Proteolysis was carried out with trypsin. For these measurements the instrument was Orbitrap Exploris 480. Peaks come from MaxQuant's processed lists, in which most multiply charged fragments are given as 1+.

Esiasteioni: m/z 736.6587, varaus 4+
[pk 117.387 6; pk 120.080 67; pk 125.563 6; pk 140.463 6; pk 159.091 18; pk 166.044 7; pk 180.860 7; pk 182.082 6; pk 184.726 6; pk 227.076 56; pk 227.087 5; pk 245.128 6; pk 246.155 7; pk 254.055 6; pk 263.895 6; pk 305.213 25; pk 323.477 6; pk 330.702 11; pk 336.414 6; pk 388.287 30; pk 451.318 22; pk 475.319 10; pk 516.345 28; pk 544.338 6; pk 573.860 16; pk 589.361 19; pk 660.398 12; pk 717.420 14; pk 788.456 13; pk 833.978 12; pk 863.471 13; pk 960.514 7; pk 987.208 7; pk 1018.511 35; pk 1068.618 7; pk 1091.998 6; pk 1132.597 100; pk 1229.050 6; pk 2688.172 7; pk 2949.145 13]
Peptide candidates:
  [TMTpro]-GLNAGADDFLTK[TMTpro]PFALSELEAR	90%
Modified residues: a TMTpro tag on the N-terminus and a TMTpro tag on K12; Molecular formula: C120[13C]14H213N29[15N]4O40; Calculated mass: 2942.5999 Da; Precursor error: +2.0 ppm; Explained intensity: 47%; Bonds covered: 8 of 21; Neutral mass: 2942.606 Da; Residues whose order the peaks leave open: G1-L2, F9-K12, P13-E20, A21-R22
Identified fragments: 246.155: y2, 1132.597: y10, 475.319: b2, 589.361: b3, 660.398: b4, 717.420: b5, 788.456: b6, 1018.511: b8, 245.128: int PF, 120.080: imm(F), 305.213: tag ion